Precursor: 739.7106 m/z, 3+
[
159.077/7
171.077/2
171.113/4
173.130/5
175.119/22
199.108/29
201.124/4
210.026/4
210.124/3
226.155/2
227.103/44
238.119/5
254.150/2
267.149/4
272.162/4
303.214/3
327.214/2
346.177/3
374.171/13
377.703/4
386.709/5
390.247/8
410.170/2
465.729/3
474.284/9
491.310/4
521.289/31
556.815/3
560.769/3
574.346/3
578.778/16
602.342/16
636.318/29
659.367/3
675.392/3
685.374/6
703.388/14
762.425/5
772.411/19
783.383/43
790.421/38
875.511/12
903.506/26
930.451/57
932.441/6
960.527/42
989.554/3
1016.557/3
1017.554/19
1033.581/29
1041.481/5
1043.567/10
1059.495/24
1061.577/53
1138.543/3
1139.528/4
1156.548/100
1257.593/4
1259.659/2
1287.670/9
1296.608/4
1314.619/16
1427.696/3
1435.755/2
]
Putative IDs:
1) RIGFQTSLGTPEFFDMSKR (0.99)
Chemical formula: C99H153N27O29S
Share of listed intensity explained: 91%
Cleavages seen: 16 of 18
Source protein: Chromosome passenger complex (CPC) protein INCENP N terminal (LtaPh_3539500, A0A640KUY9)
Position in protein: 236-254
Taxon: Leishmania tarentolae
Residues the ladder does not order: R1-G3
Labelled peaks: [(175.119, "y1"), (303.214, "y2"), (390.247, "y3"), (521.289, "y4"), (636.318, "y5"), (783.383, "y6"), (930.451, "y7"), (465.729, "y7^2+"), (1059.495, "y8"), (1156.548, "y9"), (578.778, "y9^2+"), (1257.593, "y10"), (1314.619, "y11"), (1427.696, "y12"), (327.214, "b3"), (474.284, "b4"), (602.342, "b5"), (703.388, "b6"), (790.421, "b7"), (903.506, "b8"), (960.527, "b9"), (1061.577, "b10"), (1287.670, "b12"), (1041.481, "y8-18"), (1138.543, "y9-18"), (1139.528, "y9-17"), (1296.608, "y11-18"), (685.374, "b6-18"), (772.411, "b7-18"), (386.709, "b7-18^2+"), (1043.567, "b10-18"), (574.346, "a5"), (675.392, "a6"), (762.425, "a7"), (875.511, "a8"), (1033.581, "a10"), (159.077, "GT internal"), (171.113, "IG internal"), (173.130, "SL-28 internal"), (199.108, "TP internal"), (201.124, "SL internal"), (227.103, "PE internal"), (254.150, "LGT-18 internal"), (272.162, "LGT internal"), (374.171, "PEF internal"), (410.170, "FFD internal")]

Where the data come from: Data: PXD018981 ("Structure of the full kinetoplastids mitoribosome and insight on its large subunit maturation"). The study covers Leishmania tarentolae and Trypanosoma cruzi cruzi. The proteins underwent trypsin digestion. Mass spectrometer Q Exactive, fragmentation HCD.